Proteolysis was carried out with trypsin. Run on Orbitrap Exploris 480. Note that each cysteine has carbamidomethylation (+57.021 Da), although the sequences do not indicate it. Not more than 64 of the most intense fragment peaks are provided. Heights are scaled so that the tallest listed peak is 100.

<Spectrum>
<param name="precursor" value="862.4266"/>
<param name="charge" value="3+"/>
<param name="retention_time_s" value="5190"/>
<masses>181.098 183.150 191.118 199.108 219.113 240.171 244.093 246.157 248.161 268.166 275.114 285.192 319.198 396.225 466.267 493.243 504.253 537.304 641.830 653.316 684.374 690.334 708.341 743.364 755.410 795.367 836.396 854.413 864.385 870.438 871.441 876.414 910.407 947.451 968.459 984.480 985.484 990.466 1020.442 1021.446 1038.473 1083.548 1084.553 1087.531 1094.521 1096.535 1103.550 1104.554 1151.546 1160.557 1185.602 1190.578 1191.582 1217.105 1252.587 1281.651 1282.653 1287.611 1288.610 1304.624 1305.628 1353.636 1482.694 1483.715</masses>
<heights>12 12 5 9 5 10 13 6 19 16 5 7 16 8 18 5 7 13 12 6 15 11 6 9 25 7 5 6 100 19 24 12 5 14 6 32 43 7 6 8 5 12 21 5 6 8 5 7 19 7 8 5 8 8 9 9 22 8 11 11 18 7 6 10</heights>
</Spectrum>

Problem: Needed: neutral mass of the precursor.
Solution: That works out to 2584.258 Da: (m/z − 1.00728) × 3.

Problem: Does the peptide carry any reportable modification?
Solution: Yes, record deamidation on N17.

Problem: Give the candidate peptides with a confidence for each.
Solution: GPIQNLDDHLSNPTVNN[Deamidated]AFAFATK, probability 0.95

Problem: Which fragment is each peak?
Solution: 240.171 -> a3; 248.161 -> y2; 268.166 -> b3; 319.198 -> y3; 396.225 -> b4; 466.267 -> y4; 493.243 -> b5-NH3; 537.304 -> y5; 684.374 -> y6; 755.410 -> y7; 870.438 -> y8; 984.480 -> y9; 990.466 -> b9; 1083.548 -> y10; 1103.550 -> b10; 1160.557 -> b22-H2O(2+); 1190.578 -> b11; 1281.651 -> y12; 1304.624 -> b12

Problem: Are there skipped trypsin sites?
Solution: None present.

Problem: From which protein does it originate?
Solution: Chlorophyll a-b binding protein, chloroplastic (Lhcbm7, Q8S3T8), residues 230 to 253 (shared; other genes: 2).

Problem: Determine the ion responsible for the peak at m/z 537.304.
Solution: m/z 537.304, ion y5, the last 5 residues (AFATK), charge 1+.